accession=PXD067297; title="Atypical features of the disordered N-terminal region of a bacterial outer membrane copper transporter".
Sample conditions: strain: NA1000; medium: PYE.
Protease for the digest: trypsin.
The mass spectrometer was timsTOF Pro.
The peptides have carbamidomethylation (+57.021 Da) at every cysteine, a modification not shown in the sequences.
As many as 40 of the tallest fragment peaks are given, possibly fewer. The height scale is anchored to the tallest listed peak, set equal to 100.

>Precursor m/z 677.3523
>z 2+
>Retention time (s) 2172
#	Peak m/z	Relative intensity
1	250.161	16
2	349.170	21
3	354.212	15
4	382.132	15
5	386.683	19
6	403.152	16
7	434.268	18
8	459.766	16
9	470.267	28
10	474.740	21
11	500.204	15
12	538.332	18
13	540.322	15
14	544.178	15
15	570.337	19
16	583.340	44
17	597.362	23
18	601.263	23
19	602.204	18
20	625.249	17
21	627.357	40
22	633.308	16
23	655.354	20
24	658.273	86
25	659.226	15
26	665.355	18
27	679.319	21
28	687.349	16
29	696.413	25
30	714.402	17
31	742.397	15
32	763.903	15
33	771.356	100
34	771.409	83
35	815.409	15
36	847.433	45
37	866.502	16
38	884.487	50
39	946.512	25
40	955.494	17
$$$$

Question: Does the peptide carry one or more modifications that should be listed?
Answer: Nope.

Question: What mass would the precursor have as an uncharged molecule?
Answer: 1352.690 Da, from (m/z − 1.00728) × 2.

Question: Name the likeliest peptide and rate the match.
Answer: VAVEAILGTTEHN
Chance of being right: 99%

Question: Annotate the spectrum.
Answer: 382.132 [y(3)-NH3], 470.267 [b(5)], 500.204 [y(4)], 583.340 [b(6)], 601.263 [y(5)], 658.273 [y(6)], 696.413 [b(7)], 771.356 [y(7)], 955.494 [y(9)]

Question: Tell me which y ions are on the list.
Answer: y4, y5, y6, y7 and y9.

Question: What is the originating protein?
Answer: OmpW family outer membrane cation channel (ompW, A0A0H3C811), residues 81 to 93.

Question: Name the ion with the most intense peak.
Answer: The peak at m/z 771.356 is assigned to y(7), which represents the last 7 residues (LGTTEHN), charge 1+.

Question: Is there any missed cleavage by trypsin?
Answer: No site was missed.